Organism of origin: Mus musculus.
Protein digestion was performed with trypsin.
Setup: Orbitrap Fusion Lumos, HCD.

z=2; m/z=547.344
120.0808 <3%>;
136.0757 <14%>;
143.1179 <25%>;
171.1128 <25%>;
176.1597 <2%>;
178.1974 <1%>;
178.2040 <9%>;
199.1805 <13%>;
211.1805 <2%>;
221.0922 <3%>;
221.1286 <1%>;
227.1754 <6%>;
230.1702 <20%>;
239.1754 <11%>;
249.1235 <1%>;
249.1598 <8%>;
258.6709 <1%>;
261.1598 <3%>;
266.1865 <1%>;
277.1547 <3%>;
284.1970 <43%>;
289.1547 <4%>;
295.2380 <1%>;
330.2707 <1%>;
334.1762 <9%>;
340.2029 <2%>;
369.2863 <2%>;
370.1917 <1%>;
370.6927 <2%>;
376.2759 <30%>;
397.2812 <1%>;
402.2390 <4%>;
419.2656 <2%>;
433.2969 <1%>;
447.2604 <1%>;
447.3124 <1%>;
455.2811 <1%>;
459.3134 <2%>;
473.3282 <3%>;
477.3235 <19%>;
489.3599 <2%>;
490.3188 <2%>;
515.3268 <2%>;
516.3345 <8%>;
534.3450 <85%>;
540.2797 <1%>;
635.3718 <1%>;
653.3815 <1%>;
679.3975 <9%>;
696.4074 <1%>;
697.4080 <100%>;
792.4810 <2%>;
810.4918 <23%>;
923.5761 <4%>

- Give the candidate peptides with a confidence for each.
  1) GILLYGTK(tmt) | 0.99

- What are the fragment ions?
  136.0757: imm. Y
143.1179: a2+
171.1128: b2+
199.1805: internal-IL-CO
221.0922: internal-YG
227.1754: internal-IL
230.1702: tag ion
249.1598: internal-LY-CO
266.1865: b3-H2O+
277.1547: internal-LY
284.1970: b3+
334.1762: internal-LYG
340.2029: y4-H2O++
369.2863: a4+
376.2759: y1+
397.2812: b4+
447.2604: internal-LLYG
459.3134: y2-H2O+
477.3235: y2+
516.3345: y3-H2O+
534.3450: y3+
679.3975: y4-H2O+
697.4080: y4+
792.4810: y5-H2O+
810.4918: y5+
923.5761: y6+

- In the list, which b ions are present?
  b2, b3 and b4.

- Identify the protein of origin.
  Very long-chain specific acyl-CoA dehydrogenase, mitochondrial (Acadvl, P50544), residues 189 to 196.